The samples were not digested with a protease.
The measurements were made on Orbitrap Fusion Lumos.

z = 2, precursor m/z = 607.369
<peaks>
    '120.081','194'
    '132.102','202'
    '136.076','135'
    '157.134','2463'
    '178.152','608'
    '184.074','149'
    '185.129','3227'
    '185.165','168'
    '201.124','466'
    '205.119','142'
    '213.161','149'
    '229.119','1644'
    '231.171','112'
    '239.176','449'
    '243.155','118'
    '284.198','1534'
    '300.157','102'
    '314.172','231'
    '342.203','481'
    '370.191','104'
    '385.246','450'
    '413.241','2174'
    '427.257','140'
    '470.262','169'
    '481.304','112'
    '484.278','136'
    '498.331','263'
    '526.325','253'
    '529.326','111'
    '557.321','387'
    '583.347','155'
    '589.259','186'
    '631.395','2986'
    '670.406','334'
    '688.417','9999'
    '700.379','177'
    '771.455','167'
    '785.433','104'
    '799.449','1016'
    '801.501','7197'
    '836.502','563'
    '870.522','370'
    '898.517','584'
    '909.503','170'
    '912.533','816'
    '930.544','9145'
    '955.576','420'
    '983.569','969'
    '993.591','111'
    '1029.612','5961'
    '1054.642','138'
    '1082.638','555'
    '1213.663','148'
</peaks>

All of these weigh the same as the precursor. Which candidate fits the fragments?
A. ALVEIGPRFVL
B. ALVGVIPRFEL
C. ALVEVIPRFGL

ALVEIGPRFVL, option A. b and y ion matches: 15 for A, 6 for B and 8 for C.

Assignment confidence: 0.99
Ions assigned: 120.081 imm(F) | 132.102 y1+ | 157.134 a2+ | 185.129 b2+ | 201.124 int VE-CO | 213.161 y2-H2O+ | 229.119 int VE | 231.171 y2+ | 284.198 b3+ | 300.157 int EIG | 342.203 int LVE | 385.246 a4+ | 413.241 b4+ | 498.331 a5+ | 526.325 b5+ | 583.347 b6+ | 631.395 y5+ | 688.417 y6+ | 801.501 y7+ | 836.502 b8+ | 912.533 y8-H2O+ | 930.544 y8+ | 955.576 a9+ | 983.569 b9+ | 1029.612 y9+ | 1054.642 a10+ | 1082.638 b10+